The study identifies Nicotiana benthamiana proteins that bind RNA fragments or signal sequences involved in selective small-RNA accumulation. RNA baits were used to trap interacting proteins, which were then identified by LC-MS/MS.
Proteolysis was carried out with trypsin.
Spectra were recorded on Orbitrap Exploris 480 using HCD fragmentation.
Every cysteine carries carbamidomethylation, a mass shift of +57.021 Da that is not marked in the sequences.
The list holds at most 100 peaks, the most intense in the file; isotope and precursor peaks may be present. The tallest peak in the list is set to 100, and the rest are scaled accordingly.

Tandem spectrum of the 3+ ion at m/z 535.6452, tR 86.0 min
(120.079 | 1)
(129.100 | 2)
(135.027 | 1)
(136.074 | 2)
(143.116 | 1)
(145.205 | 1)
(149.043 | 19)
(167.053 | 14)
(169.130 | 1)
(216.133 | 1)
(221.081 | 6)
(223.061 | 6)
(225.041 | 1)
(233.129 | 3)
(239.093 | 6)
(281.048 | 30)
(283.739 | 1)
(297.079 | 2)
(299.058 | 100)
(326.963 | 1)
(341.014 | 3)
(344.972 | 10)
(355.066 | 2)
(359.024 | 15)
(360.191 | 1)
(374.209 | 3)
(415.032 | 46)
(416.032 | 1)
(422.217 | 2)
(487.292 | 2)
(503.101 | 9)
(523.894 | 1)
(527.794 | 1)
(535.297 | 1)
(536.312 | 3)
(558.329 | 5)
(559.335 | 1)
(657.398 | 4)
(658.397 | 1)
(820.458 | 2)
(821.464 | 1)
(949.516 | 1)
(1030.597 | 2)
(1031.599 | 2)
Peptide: M(+15.99)IVSKPLYVALAQR
Estimated probability: 90%
Not ruled out: -
Modifications: oxidation on M1
Chemical formula: C73H125N19O19S
Calculated monoisotopic mass: 1603.9120 Da
Explained intensity: 9%
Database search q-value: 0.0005
Residues whose order the peaks leave open: M1-V3, S4-K5, P6-L7, A12-R14
Explained peaks:
  558.329 y(5)
  657.398 y(6)
  374.209 y(3)
  233.129 a(2)
  1030.597 y(9)
  136.074 Imm-Y
  1031.599 y(9) isotope
  487.292 y(4)
  820.458 y(7)
  559.335 y(5) isotope
  821.464 y(7) isotope
  360.191 b(3)
  658.397 y(6) isotope